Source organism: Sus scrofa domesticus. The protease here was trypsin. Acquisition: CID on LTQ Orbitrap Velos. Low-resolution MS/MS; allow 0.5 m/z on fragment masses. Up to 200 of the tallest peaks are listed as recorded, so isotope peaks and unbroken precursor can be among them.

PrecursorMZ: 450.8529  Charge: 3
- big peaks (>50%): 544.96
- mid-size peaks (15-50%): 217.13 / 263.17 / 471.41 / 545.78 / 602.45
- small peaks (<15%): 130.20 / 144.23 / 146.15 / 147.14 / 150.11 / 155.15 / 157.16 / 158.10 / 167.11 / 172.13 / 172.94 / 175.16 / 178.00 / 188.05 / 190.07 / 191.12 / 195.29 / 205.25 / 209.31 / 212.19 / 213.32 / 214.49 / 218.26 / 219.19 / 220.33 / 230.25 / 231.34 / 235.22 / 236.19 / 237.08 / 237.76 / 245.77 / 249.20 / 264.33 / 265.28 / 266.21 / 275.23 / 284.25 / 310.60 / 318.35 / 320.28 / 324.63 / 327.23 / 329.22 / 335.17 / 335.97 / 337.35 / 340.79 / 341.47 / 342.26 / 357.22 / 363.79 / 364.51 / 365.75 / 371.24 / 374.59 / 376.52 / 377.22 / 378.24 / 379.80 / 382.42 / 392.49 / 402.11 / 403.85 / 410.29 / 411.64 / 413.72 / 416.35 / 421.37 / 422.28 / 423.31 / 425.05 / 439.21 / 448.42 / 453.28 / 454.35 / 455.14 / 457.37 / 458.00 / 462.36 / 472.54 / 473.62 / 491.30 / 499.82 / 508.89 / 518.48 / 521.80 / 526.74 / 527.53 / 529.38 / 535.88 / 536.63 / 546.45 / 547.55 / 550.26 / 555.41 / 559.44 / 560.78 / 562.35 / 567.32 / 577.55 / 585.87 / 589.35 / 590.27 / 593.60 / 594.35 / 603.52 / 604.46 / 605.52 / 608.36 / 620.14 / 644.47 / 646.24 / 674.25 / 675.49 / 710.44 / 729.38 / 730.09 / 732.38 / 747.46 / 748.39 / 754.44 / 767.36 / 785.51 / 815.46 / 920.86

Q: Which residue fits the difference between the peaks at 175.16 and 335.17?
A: Difference 160.01, in line with cysteine (C) with carbamidomethylation (residue mass 160.03).

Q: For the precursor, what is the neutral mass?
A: (m/z − 1.00728) × 3 = 1349.537 Da.

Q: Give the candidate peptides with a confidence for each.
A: FDFGHW[+31.9898]GHC[+57.0215]R, probability 0.90

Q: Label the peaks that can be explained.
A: [(175.16, "y1"), (335.17, "y2"), (529.38, "y4"), (747.46, "y5"), (471.41, "y7²⁺"), (544.96, "y8²⁺"), (363.79, "y8³⁺"), (602.45, "y9²⁺"), (263.17, "b2"), (411.64, "b6²⁺"), (235.22, "a2"), (593.60, "y9-H2O²⁺ or y9-NH3²⁺"), (748.39, "y5 13C")]

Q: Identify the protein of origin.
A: Seminal plasma acrosin inhibitor A1 (P00999), residues 49 to 58 (shared; other genes: 21).

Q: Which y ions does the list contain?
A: y1, y2, y4, y5, y7, y8 and y9.

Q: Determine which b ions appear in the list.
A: b2 and b6.